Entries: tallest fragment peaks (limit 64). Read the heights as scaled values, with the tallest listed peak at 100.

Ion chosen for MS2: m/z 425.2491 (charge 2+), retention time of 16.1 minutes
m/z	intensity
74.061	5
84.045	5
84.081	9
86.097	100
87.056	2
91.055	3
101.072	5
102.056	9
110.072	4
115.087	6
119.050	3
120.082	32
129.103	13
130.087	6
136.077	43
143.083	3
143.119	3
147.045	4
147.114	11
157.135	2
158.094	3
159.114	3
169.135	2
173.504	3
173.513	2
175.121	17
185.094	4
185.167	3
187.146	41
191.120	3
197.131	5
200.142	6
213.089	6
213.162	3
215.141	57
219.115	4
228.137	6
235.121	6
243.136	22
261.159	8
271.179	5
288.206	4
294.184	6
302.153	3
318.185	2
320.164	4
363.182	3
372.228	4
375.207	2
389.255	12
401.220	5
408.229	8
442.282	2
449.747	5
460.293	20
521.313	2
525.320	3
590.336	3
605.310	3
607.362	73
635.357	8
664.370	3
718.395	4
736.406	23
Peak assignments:
  175.12 y1
  288.21 y2
  389.26 y3
  460.29 y4
  607.36 y5
  736.41 y6
  243.14 b2
  158.09 y1-NH3
  271.18 y2-NH3
  372.23 y3-NH3
  442.28 y4-H2O
  590.34 y5-NH3
  718.40 y6-H2O
  215.14 a2
  191.12 int. FA-CO
  219.12 int. FA
  302.15 int. FAT-H2O
  320.16 int. FAT
  74.06 immonium T
  84.05 immonium E-H2O
  86.10 immonium L/I
  102.06 immonium E
  120.08 immonium F
Top candidate: LEFATIR 0.90 or TLNIFNK 0.05
Modified residues: none
Molecular formula: C39H64N10O11
Bond coverage: 6 of 6

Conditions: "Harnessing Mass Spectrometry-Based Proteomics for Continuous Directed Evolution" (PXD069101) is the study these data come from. The sample material stems from Saccharomyces cerevisiae. Experimental condition: method: nano C18 LC, Orbitrap Fusion DDA, label-free. The peptides result from digestion with trypsin. Peptides were fragmented with HCD.